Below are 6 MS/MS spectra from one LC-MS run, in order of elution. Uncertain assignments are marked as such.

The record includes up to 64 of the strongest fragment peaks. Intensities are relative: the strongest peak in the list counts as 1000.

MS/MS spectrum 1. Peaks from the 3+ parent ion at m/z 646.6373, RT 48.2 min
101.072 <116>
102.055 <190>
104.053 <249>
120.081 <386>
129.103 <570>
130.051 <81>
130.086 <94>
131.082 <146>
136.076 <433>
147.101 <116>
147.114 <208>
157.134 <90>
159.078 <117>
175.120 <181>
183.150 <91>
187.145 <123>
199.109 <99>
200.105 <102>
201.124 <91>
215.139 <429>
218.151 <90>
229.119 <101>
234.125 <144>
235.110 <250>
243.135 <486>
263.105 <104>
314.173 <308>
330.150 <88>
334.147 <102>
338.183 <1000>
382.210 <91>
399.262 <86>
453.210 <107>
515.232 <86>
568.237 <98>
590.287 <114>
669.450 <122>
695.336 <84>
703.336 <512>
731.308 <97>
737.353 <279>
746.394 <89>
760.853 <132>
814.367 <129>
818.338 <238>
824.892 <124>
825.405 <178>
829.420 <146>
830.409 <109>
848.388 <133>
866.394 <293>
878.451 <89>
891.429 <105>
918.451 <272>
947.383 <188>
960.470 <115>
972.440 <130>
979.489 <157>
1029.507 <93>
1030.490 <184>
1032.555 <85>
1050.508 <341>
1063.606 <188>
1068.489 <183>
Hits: no reliable match
Precursor neutral mass: 1936.890 Da

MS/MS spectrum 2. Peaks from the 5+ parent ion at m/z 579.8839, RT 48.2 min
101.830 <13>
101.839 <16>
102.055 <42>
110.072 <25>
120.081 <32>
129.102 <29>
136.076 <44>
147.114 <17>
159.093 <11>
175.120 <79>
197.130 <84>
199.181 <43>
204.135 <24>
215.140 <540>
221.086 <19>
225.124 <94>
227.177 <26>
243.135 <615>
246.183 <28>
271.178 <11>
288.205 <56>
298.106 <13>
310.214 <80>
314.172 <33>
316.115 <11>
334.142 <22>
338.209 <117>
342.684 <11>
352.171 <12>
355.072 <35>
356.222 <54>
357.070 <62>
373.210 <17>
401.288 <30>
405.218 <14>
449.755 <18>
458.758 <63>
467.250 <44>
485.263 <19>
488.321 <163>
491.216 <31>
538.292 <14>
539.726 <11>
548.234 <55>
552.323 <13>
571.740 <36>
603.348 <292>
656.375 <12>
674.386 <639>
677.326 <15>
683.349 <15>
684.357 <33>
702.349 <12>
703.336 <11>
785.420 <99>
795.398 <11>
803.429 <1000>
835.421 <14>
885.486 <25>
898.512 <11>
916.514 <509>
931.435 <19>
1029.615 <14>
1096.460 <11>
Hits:
  TGHGHVNYN[+0.9840]NIPSVMYSHPEVAWVGK isolated at M+1 | 0.55
  TGHGHVNYNN[+0.9840]IPSVMYSHPEVAWVGK isolated at M+1 | 0.10
Precursor neutral mass: 2894.383 Da (M+1 peak)
Matched peaks, taking the likeliest candidate:
immonium E	102.06
immonium H	110.07
y1-H2O	129.10
immonium Y	136.08
y1	147.11
immonium W	159.09
y2	204.14
b7++	352.17
b9++	491.22
b10-NH3++	539.73
b10++	548.23
y12++	702.35
b7	703.34
y14++	795.40
y15-NH3++	835.42
y8	885.49

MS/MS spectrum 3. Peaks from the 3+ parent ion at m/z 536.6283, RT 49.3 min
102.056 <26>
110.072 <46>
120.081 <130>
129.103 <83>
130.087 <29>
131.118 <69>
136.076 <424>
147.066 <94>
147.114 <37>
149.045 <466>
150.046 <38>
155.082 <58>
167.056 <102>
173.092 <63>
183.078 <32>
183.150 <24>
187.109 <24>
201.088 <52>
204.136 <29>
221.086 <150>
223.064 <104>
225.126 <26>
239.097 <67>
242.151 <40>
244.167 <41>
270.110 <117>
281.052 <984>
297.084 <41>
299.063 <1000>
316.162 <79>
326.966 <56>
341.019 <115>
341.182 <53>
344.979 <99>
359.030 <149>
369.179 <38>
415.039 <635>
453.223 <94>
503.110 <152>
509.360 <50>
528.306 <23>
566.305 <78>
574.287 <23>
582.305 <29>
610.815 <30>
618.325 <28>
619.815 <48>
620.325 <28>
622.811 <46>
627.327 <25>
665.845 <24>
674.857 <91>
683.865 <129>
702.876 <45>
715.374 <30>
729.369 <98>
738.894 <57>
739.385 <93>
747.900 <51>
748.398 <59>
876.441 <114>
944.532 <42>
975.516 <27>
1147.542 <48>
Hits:
  LQLLKPFKPWDGK plus a calcium ion in place of two protons (+37.947 Da), site not determined | 0.40
Precursor neutral mass: 1606.863 Da
Matched peaks:
immonium F	120.08
y1-H2O	129.10
y1-NH3	130.09
y1	147.11
y2-NH3	187.11
y2	204.14
b2-NH3	225.13
b2	242.15
y10-H2O++	618.33
y10++	627.33
y11-H2O++	674.86
y11++	683.87
b11++	702.88
y12-H2O++	738.89
y12-NH3++	739.39
y12++	747.90
y12++ isotope	748.40

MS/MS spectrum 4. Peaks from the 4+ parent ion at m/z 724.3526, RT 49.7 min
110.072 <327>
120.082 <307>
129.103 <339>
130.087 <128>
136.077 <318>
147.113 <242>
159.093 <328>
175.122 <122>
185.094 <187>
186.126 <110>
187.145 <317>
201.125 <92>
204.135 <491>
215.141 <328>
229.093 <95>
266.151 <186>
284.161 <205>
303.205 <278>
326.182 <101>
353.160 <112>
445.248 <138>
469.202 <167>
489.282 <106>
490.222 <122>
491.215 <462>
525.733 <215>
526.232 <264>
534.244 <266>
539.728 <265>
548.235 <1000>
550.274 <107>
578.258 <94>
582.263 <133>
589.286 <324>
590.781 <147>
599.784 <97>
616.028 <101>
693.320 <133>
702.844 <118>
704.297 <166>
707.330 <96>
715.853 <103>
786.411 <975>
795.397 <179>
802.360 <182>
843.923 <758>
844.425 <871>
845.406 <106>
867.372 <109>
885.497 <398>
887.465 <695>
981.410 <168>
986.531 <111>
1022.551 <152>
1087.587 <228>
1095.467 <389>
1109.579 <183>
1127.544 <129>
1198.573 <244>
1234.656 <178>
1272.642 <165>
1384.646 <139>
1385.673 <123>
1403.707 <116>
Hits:
  TGHGHVN[+0.9840]YNNIPSVMYSHPEVAWVGK | 0.65
  TGHGHVNYN[+0.9840]NIPSVMYSHPEVAWVGK | 0.30
Too few site-determining ions to place the modification firmly.
Precursor neutral mass: 2893.381 Da
Matched peaks, taking the likeliest candidate:
immonium H	110.07
y1-H2O	129.10
y1-NH3	130.09
immonium Y	136.08
y1	147.11
immonium W	159.09
internal PS	185.09
y2-H2O	186.13
y2	204.14
internal NN	229.09
internal PSV-H2O	266.15
internal PSV	284.16
y3	303.21
b4	353.16
y4	489.28
b5	490.22
b9++	491.22
b10-NH3++	539.73
b10++	548.24
b6	589.29
y14++	795.40
y15++	843.92
y15++ isotope	844.43
b8	867.37
y8	885.50
b9	981.41
y9	1022.55
b10	1095.47
y10	1109.58
y11	1272.64
y12-H2O	1385.67

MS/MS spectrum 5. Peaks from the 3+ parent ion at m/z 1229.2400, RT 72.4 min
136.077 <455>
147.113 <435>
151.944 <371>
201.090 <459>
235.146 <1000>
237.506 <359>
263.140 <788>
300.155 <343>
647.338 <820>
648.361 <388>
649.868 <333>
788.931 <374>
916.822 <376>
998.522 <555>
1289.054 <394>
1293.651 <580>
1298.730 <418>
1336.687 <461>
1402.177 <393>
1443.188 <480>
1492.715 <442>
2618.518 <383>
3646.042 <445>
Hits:
  YVLDFYGGPDDEN[+0.9840]GM[+15.9949]PTFHVDVRPALDSLDNAK isolated at M+1 | 0.50
  YVLDFYGGPDDENGM[+15.9949]PTFHVDVRPALDSLDNAK isolated at M+2 | 0.10
The 1 Da shift has two readings: isotope or deamidation.
Precursor neutral mass: 3684.698 Da (M+1 peak)
Matched peaks, taking the likeliest candidate:
immonium Y	136.08
y1	147.11
a2	235.15
b2	263.14
internal ALD	300.16
y6	647.34

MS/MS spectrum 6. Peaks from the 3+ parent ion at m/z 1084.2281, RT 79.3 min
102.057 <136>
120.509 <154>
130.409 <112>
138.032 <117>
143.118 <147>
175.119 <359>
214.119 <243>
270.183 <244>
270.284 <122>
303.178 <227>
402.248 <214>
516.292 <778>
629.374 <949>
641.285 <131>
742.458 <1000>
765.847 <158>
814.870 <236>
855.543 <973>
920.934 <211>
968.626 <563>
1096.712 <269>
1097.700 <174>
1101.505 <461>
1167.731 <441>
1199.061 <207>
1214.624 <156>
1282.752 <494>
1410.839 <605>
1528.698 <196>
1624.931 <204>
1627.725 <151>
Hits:
  GIVFM[+15.9949]N[+0.9840]GHVEPDTNVNVQDAQLLLLNVQR | 0.90
Calculated mass: 3249.6452 Da; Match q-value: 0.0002; Precursor neutral mass: 3249.662 Da; Order not shown by the fragments: G1-V3, F4-E10, P11-V17, A20-Q21
Matched peaks:
a2	143.12
y1	175.12
internal NV	214.12
b3	270.18
y2	303.18
y3	402.25
y4	516.29
y5	629.37
y6	742.46
y7	855.54
b17++	920.93
y8	968.63
b10	1101.51
y10	1167.73
y11	1282.75

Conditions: Sample species: Saccharomyces cerevisiae. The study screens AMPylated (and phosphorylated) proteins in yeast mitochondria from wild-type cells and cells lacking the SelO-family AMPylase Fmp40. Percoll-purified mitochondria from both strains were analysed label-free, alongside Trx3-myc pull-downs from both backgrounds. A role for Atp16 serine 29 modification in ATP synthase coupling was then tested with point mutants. Conditions of this sample: material: mitochondria; genotype: fmp40 deletion; method: Orbitrap Exploris 480, DDA positive mode. The protein sample was treated with trypsin for digestion. The method of fragmentation was HCD.